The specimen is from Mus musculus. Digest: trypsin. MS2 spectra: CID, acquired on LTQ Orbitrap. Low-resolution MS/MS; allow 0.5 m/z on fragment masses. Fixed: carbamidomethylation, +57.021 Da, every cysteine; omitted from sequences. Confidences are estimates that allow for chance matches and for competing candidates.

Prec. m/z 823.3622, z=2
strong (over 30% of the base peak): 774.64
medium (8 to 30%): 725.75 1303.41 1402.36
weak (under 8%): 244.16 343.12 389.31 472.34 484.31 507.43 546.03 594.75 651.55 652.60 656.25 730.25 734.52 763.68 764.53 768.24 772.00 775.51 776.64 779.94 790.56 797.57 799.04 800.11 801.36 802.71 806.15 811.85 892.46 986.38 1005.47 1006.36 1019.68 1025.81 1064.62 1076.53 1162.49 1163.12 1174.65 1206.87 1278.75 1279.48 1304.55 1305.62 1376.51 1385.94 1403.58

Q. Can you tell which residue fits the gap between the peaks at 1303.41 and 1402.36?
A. The interval measures 98.95 and matches valine (V), residue mass 99.07.

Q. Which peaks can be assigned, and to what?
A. y2 +PK (244.16), y3 +V (343.12), y10 (1162.49), b4 (484.31), b11 (1303.41), b12 +V (1402.36), b8-H3PO4 (892.46), b9-H3PO4 (1005.47), b10-H3PO4 (1076.53), prec-H3PO4++ (774.64)

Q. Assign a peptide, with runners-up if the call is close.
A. RLVDS[+79.9663]DGS[+79.9663]LAEVPK (confidence 0.99)